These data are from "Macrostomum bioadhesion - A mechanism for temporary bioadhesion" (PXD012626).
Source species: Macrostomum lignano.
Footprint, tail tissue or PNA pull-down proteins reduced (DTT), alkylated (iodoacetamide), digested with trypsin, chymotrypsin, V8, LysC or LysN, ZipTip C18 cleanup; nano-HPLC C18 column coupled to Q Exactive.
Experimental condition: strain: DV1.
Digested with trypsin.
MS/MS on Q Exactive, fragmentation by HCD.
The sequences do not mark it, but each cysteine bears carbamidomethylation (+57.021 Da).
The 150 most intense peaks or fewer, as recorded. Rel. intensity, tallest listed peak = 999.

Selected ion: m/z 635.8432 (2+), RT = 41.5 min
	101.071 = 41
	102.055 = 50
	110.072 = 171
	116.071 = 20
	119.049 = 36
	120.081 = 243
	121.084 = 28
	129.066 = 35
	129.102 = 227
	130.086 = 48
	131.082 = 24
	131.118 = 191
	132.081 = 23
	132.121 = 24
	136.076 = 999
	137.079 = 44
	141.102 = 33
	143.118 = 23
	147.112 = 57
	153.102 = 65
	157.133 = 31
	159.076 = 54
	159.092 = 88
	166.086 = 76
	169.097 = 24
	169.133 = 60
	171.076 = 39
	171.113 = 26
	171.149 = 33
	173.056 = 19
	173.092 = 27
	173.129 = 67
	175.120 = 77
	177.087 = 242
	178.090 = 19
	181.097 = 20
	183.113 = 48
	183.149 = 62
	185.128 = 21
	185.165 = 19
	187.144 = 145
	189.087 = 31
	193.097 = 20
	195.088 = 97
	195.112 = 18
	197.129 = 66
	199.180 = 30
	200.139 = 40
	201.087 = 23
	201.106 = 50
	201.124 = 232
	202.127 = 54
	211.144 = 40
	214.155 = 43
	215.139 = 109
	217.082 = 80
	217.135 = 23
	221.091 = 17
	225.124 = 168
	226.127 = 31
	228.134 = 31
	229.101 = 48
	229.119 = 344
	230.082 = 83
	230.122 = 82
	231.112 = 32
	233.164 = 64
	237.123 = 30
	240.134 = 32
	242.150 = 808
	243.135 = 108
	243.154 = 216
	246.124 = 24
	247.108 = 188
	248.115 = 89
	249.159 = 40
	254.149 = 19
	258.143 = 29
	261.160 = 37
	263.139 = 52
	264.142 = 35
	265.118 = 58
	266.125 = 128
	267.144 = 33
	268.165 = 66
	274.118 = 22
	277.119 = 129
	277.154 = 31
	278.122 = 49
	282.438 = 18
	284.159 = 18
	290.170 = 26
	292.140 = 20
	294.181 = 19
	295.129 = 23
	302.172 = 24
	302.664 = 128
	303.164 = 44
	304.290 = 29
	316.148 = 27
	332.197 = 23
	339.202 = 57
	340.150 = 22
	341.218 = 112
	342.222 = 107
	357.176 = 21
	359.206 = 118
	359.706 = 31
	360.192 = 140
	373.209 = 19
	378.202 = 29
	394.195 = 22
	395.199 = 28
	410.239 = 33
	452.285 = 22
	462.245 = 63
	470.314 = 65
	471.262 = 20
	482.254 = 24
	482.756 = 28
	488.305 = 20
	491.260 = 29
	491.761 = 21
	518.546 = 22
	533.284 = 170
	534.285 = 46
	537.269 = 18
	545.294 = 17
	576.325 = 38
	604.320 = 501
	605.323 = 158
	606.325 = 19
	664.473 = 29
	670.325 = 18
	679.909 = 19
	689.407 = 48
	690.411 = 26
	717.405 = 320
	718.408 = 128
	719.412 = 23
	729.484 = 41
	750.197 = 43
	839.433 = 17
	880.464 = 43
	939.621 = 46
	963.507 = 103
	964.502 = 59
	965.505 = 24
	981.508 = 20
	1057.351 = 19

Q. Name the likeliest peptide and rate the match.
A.
* HGAPVAALYTLSA | 99%

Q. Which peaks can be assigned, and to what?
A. 110.072 = Imm-H, 136.076 = Imm-Y, 137.079 = Imm-Y+i, 159.076 = y_2-H2O, 177.087 = y_2, 178.090 = y_2+i, 195.088 = b_2, 242.150 = internal-VAA, 243.154 = internal-VAA+i, 248.115 = b_3-H2O, 258.143 = b_6-H2O(2+), 266.125 = b_3, 267.144 = b_6(2+), 268.165 = internal-APV, 284.159 = internal-TLS-H2O, 290.170 = y_3, 302.172 = internal-TLS, 302.664 = b_7(2+), 303.164 = b_7(2+)+i, 339.202 = internal-APVA, 359.206 = b_8(2+), 359.706 = b_8(2+)+i, 360.192 = internal-LYT-H2O, 373.209 = y_4-H2O, 378.202 = internal-LYT, 452.285 = internal-PVAAL, 462.245 = b_5, 482.254 = b_10-H2O(2+), 482.756 = b_10-H2O(2+)+i, 491.260 = b_10(2+), 491.761 = b_10(2+)+i, 533.284 = b_6, 534.285 = b_6+i, 576.325 = a_7, 604.320 = b_7, 605.323 = b_7+i, 606.325 = b_7+2i, 689.407 = a_8, 690.411 = a_8+i, 717.405 = b_8, 718.408 = b_8+i, 719.412 = b_8+2i, 880.464 = b_9, 963.507 = b_10-H2O, 964.502 = b_10-H2O+i, 965.505 = b_10-H2O+2i, 981.508 = b_10

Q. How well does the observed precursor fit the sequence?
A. The computed m/z is 635.8431; the error is therefore +0.1 ppm.

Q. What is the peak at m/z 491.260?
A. Ion b_10(2+) is the peak at m/z 491.260: the first 10 residues (HGAPVAALYT), charge 2+.

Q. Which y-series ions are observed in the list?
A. y2 and y3.

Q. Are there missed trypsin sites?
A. None present.